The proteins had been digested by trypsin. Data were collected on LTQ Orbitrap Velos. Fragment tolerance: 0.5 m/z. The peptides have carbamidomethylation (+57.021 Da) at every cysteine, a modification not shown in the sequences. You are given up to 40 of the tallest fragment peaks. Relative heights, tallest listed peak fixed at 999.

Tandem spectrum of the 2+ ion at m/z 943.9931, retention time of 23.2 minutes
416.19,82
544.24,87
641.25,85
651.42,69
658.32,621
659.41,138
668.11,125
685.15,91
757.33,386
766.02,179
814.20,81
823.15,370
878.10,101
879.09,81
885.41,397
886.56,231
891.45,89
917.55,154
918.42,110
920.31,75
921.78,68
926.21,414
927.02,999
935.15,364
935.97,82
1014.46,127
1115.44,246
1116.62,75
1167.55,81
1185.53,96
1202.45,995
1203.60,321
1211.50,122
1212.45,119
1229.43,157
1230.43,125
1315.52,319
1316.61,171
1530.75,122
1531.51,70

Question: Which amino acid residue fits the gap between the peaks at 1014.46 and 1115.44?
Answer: Gap of 100.98 observed, consistent with residue mass 101.05 for threonine (T).

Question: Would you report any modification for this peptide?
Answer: Negative.

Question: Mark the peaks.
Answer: y3 at 416.19, y4 at 544.24, y5 at 658.32, y6 at 757.33, y7 at 885.41, y8 at 1014.46, y9 at 1115.44, y10 at 1202.45, y11 at 1315.52, y13 at 1530.75, y13(2+) at 766.02, y14(2+) at 823.15, b6 at 685.15, b11 at 1229.43, y5-17 at 641.25, y10-17 at 1185.53, y15-18(2+) at 878.10, b6-17 at 668.11, b11-18 at 1211.50, prec-18(2+) at 935.15, y5+i at 659.41, y7+i at 886.56, y9+i at 1116.62, y10+i at 1203.60, b11+i at 1230.43, y11+i at 1316.61

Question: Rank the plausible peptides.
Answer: NQNSQISTEKVNQLQR [99%]

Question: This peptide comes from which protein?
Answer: Rho-associated protein kinase 2 (ROCK2, O75116), residues 547 to 562.

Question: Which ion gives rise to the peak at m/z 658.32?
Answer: Peak at m/z 658.32, assigned y5: the last 5 residues (NQLQR), charge 1+.

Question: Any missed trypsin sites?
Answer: 1 in total, after K10.